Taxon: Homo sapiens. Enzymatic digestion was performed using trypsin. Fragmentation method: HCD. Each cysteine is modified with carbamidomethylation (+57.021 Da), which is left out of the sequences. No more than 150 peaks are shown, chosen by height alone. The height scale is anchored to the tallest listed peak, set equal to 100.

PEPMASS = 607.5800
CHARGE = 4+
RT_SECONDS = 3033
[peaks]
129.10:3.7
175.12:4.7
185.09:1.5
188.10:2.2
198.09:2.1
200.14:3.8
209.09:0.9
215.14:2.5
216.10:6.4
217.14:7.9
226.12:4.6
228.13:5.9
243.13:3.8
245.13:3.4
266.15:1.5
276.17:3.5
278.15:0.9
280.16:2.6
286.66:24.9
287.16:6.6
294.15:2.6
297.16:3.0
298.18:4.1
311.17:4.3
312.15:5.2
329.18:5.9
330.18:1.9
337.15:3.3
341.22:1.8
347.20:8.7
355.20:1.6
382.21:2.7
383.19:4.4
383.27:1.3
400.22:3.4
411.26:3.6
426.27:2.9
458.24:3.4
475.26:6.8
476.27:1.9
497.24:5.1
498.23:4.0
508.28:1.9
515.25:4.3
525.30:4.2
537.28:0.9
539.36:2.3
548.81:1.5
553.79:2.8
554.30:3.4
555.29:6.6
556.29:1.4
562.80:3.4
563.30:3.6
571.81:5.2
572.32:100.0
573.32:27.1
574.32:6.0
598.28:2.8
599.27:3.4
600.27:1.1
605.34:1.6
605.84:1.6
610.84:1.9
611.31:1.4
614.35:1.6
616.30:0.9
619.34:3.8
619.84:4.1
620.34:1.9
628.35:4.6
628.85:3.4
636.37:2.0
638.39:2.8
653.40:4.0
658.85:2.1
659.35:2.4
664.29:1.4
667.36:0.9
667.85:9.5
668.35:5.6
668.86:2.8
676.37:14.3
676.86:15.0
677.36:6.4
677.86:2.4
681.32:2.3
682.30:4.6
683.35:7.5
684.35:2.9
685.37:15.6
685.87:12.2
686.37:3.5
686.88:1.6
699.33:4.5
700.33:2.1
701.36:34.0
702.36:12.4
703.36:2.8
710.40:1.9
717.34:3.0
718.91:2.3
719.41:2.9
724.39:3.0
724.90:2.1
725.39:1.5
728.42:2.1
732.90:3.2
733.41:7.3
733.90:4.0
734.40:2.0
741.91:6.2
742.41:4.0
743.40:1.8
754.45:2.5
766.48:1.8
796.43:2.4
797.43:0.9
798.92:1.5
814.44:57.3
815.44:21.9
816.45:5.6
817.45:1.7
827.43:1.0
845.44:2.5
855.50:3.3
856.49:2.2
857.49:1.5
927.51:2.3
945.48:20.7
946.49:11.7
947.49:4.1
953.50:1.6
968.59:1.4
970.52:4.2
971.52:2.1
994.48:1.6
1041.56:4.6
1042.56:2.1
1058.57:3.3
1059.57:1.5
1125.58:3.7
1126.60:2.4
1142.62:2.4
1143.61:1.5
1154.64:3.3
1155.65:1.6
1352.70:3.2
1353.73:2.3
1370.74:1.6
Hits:
1) QSLADTTKPSLINIMIEPQATR (0.99)
Modifications: none
Elemental formula: C104H179N29O35S
Precursor error: +2.9 ppm
Intensity explained: 80%
Source protein: 2-hydroxyacyl-CoA lyase 1 (HACL1, Q9UJ83)
Precursor neutral mass: 2426.291 Da
Residues whose order the peaks leave open: Q1-S2, P9-L11
Annotated peaks:
175.12,y1
276.17,y2
347.20,y3
475.26,y4
572.32,y5
286.66,y5(2+)
701.36,y6
814.44,y7
945.48,y8
1058.57,y9
216.10,b2
329.18,b3
400.22,b4
515.25,b5
616.30,b6
717.34,b7
845.44,b8
571.81,b11(2+)
628.35,b12(2+)
685.37,b13(2+)
741.91,b14(2+)
458.24,y4-17
555.29,y5-17
278.15,y5-17(2+)
683.35,y6-18
796.43,y7-18
198.09,b2-18
311.17,b3-18
312.15,b3-17
382.21,b4-18
383.19,b4-17
497.24,b5-18
598.28,b6-18
599.27,b6-17
699.33,b7-18
827.43,b8-18
1125.58,b11-17
562.80,b11-18(2+)
619.34,b12-18(2+)
619.84,b12-17(2+)
1352.70,b13-17
676.37,b13-18(2+)
676.86,b13-17(2+)
732.90,b14-18(2+)
798.92,b15-17(2+)
188.10,a2
817.45,a8
185.09,PS internal
200.14,IN-28 internal
215.14,IE-28 internal
217.14,IM-28 internal
226.12,PQ internal
228.13,IN internal
243.13,IE internal
245.13,IM internal
280.16,PSL-18 internal
297.16,PQA internal
298.18,PSL internal
341.22,LIN internal
411.26,PSLI internal
426.27,KPSL internal
525.30,PSLIN internal
638.39,PSLINI internal
287.16,y5(2+)+i
330.18,b3+i
476.27,y4+i
556.29,y5-17+i
563.30,b11-18(2+)+i
573.32,y5+i
574.32,y5+2i
620.34,b12-17(2+)+i
677.36,b13-17(2+)+i
677.86,b13-17(2+)+2i
684.35,y6-18+i
685.87,b13(2+)+i
686.37,b13(2+)+2i
686.88,b13(2+)+3i
700.33,b7-18+i
702.36,y6+i
703.36,y6+2i
742.41,b14(2+)+i
815.44,y7+i
816.45,y7+2i
946.49,y8+i
947.49,y8+2i
1059.57,y9+i